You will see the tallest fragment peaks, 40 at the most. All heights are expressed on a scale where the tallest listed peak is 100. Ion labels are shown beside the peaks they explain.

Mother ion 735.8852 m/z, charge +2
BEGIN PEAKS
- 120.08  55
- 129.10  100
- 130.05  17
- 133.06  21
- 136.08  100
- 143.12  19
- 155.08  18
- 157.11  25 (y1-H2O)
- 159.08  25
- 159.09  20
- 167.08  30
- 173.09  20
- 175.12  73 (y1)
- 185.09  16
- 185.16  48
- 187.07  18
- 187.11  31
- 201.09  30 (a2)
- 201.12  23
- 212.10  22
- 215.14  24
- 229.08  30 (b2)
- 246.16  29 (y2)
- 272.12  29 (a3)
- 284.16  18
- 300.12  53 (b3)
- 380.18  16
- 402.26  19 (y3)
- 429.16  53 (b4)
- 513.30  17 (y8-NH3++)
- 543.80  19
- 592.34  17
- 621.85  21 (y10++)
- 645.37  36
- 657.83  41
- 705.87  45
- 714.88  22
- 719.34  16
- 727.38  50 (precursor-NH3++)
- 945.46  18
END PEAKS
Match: (+42.01)-ADAELEEIRRAR - 0.99
Molecular formula: C60H103N21O22 | Theoretical neutral mass: 1469.7587 Da | Precursor error: -1.9 ppm | Intensity explained: 33% | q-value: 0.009 | Neutral mass: 1469.756 Da | Order not shown by the fragments: A1-D2, L5-R9

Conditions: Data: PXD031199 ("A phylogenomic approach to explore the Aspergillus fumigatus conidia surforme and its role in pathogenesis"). Trypsin shaving of 1e9 conidia for 5 min at 37 C, filtered, acidified, dried; nanoLC (C18, 90 min gradient) on Q Exactive HF, Top15 DDA, positive mode. Digestion enzyme: trypsin. The data come from Q Exactive HF.